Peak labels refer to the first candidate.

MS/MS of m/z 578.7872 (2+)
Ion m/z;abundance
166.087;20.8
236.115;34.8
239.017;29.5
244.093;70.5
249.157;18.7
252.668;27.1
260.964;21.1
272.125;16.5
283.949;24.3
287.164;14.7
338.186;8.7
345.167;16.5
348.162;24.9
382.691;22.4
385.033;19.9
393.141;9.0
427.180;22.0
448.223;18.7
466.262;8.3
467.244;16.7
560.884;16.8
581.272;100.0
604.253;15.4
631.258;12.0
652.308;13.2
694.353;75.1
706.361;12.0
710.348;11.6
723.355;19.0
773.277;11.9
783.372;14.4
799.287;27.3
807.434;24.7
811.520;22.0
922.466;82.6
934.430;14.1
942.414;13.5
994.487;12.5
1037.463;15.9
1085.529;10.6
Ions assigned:
m/z 338.186: y2
m/z 581.272: y4
m/z 694.353: y5
m/z 807.434: y6
m/z 922.466: y7
m/z 1085.529: y8
Possible identities:
- AYDILDQYR | 99%
Modifications: none; Molecular formula: C52H77N13O17; Mass error: +3.3 ppm; Share of listed intensity explained: 31%; Bond coverage: 6 of 8; Observed mass: 1155.560 Da; Peptide ends: one end was not made by the enzyme

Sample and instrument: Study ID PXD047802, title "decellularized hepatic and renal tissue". Material from Mus musculus was analysed. Enzyme used for proteolysis: trypsin. What were the spectra measured on? impact II.